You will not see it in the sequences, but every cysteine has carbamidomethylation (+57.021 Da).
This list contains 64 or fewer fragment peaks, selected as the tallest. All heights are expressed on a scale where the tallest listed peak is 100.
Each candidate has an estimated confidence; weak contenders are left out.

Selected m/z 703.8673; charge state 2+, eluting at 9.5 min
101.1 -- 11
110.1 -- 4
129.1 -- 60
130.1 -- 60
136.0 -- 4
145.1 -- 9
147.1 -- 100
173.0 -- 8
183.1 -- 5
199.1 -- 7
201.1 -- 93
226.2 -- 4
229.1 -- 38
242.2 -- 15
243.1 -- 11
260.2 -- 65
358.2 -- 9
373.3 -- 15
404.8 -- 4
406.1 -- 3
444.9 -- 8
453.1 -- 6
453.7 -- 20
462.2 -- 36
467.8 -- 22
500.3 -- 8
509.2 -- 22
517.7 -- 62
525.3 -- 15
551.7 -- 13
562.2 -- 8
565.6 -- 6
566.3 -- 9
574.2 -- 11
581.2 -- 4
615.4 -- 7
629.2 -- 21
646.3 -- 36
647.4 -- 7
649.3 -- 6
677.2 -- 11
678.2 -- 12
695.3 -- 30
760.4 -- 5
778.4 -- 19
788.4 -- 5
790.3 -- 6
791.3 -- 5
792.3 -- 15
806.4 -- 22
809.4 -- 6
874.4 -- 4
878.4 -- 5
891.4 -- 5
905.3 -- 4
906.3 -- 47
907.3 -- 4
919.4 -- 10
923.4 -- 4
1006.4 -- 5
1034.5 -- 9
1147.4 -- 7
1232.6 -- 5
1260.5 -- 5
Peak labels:
ion	m/z
y1 +K	147.1
y2 +L	260.2
y3 +L	373.3
y5 +NQ	615.4
y6 +Y	778.4
y7^2 +R	467.8
y8^2 +D	525.3
y10^2 +LE	646.3
b2 +DL	229.1
b3 +E	358.2
b5 +DR	629.2
b6 +Y	792.3
b7 +N	906.3
b7^2	453.7
b8 +Q	1034.5
b8^2	517.7
b9 +L	1147.4
b9^2	574.2
b10 +L	1260.5
y1-H2O	129.1
y2-H2O	242.2
y6-H2O	760.4
a2	201.1
a7	878.4
a8	1006.4
a10	1232.6
Imm-Y	136.0
b7 isotope	907.3
Potential peptides:
  DLEDRYNQLLK 99%
Mods: none; Backbone bonds with an ion: 10 of 10; Measured neutral mass: 1405.720 Da

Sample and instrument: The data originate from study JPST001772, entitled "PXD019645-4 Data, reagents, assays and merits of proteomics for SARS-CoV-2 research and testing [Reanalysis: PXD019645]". The peptides come from proteins digested with trypsin. The mass spectrometer was Orbitrap Fusion Lumos. The fragment scans are low resolution (about ±0.5 m/z).